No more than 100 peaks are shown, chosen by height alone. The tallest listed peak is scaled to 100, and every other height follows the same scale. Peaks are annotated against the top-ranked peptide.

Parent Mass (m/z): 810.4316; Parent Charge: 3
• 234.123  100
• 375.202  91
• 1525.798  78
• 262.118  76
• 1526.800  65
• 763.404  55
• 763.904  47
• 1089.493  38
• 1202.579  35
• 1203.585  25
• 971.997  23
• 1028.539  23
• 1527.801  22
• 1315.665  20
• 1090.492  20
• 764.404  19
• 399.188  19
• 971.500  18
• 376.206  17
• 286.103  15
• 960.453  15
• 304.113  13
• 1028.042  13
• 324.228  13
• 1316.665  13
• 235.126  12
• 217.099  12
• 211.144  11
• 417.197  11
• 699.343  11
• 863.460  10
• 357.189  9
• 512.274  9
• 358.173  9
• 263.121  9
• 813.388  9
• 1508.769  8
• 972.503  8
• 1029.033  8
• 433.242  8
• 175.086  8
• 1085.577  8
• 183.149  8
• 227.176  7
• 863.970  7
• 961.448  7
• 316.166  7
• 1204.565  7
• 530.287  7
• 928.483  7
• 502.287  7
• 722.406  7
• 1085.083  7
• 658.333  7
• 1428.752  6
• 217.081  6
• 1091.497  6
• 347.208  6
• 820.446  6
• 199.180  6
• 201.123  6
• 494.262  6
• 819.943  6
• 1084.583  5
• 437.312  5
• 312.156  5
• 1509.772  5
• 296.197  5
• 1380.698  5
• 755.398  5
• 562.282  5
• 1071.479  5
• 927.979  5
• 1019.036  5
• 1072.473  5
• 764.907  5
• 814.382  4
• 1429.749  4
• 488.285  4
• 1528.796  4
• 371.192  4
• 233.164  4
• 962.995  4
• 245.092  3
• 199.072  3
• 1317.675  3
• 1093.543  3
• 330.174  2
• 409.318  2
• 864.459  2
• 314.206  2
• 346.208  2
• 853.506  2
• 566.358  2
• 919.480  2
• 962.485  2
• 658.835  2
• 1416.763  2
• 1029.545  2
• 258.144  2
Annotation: 346.208 y3 +AQK, 433.242 y4 +S, 562.282 y5 +E, 699.343 y6 +H, 813.388 y7 +N, 960.453 y8 +F, 1089.493 y9 +E, 1202.579 y10 +I, 1315.665 y11 +L, 658.333 y11²⁺, 1428.752 y12 +L, 1525.798 y13 +P, 763.404 y13²⁺, 819.943 y14²⁺ +L, 863.460 y15²⁺ +S, 927.979 y16²⁺ +E, 971.500 y17²⁺ +S, 1028.042 y18²⁺ +L, 1084.583 y19²⁺ +I, 262.118 b2 +NF, 375.202 b3 +I, 488.285 b4 +L, 258.144 y2-NH3, 1071.479 y9-H2O, 1508.769 y13-NH3, 962.485 y17-H2O²⁺, 962.995 y17-NH3²⁺, 1019.036 y18-H2O²⁺, 245.092 b2-NH3, 357.189 b3-H2O, 358.173 b3-NH3, 234.123 a2, 347.208 a3, 183.149 internal-LP-CO, 199.072 internal-SE-H2O, 199.180 internal-IL-CO, 201.123 internal-LS, 211.144 internal-LP, 217.081 internal-SE, 227.176 internal-IL, 286.103 internal-SES-H2O, 296.197 internal-ILS-H2O, 304.113 internal-SES, 314.206 internal-ILS, 324.228 internal-LPL, 417.197 internal-LSES, 437.312 internal-LPLL, 566.358 internal-PLLIE, 235.126 a2 isotope, 263.121 b2 isotope, 376.206 b3 isotope, 658.835 y11²⁺ isotope, 763.904 y13²⁺ isotope, 764.404 y13²⁺ 2nd isotope, 764.907 y13²⁺ 3rd isotope, 820.446 y14²⁺ isotope, 928.483 y16²⁺ isotope, 961.448 y8 isotope, 971.997 y17²⁺ isotope, 972.503 y17²⁺ 2nd isotope, 1028.539 y18²⁺ isotope, 1029.033 y18²⁺ 2nd isotope, 1072.473 y9-H2O isotope, 1085.083 y19²⁺ isotope, 1085.577 y19²⁺ 2nd isotope, 1090.492 y9 isotope, 1091.497 y9 2nd isotope, 1203.585 y10 isotope, 1316.665 y11 isotope, 1317.675 y11 2nd isotope, 1429.749 y12 isotope, 1509.772 y13-NH3 isotope, 1526.800 y13 isotope, 1527.801 y13 2nd isotope, 1528.796 y13 3rd isotope
Putative peptide: NFILSESLPLLIEFNHESAQK
Confidence: 99%
Intensity explained: 89%
Backbone bonds with an ion: 17 of 20
Precursor neutral mass: 2428.273 Da
Residues whose order the peaks leave open: N1-F2, A19-K21

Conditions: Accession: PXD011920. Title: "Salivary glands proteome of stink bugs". The sample: material: salivary glands (mature females); extract: soluble protein, trypsin digest. enzyme=trypsin. Acquisition instrument: Q Exactive Plus.